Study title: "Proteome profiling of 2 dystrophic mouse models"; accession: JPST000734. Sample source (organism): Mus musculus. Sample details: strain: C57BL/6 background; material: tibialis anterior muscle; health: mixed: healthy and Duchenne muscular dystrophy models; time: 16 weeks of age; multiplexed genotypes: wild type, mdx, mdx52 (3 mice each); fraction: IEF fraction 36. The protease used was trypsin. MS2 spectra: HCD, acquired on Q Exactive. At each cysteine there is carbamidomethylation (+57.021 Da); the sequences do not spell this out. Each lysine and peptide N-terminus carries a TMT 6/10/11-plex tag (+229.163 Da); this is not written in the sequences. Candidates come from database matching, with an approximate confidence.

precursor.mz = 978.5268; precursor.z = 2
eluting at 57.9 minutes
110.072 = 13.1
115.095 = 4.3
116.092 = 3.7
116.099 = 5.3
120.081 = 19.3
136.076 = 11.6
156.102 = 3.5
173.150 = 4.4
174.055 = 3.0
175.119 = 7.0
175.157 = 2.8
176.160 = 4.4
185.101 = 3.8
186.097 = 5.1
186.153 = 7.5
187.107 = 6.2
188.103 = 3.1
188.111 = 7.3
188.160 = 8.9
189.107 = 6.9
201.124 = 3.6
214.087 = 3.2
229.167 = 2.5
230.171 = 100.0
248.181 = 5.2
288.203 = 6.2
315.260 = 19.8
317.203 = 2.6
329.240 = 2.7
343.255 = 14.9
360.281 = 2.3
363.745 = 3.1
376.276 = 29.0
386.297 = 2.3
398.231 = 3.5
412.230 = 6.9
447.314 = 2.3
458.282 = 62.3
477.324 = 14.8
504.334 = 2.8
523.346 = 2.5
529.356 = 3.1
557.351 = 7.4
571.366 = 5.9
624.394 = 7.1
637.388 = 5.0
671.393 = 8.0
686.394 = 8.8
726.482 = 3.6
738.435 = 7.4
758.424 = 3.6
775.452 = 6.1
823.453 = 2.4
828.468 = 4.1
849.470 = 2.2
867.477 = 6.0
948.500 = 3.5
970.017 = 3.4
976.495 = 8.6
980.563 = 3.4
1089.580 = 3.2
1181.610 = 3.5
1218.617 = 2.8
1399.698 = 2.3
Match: IDVNSW(diox)IENFTK
Chance of being right: 90%
Close rivals: none close
Chemical formula: C83[13C]8H140N18[15N]2O27; Share of listed intensity explained: 63%; Backbone bonds with an ion: 11 of 11; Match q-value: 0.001; From protein: Voltage-dependent calcium channel subunit alpha-2/delta-1 (Cacna2d1, O08532); Location: 816-827; Species: Mus musculus; Precursor neutral mass: 1955.039 Da; Order not fixed by the main ion series: none
Peak annotations: cleaved tag (230.17), b2 (458.28), y1 (376.28), a1 (315.26), imm F (120.08), b1 (343.26), y2 (477.32), b6 (976.50), b4 (671.39), b3 (557.35), y4 (738.44), y3 (624.39), y5 (867.48), b5 (758.42), a6 (948.50), y7-NH3 (1181.61), precursor-NH3++ (970.02), y6 (980.56), b7 (1089.58), a3 (529.36), b8 (1218.62), y9 (1399.70), y5-H2O (849.47)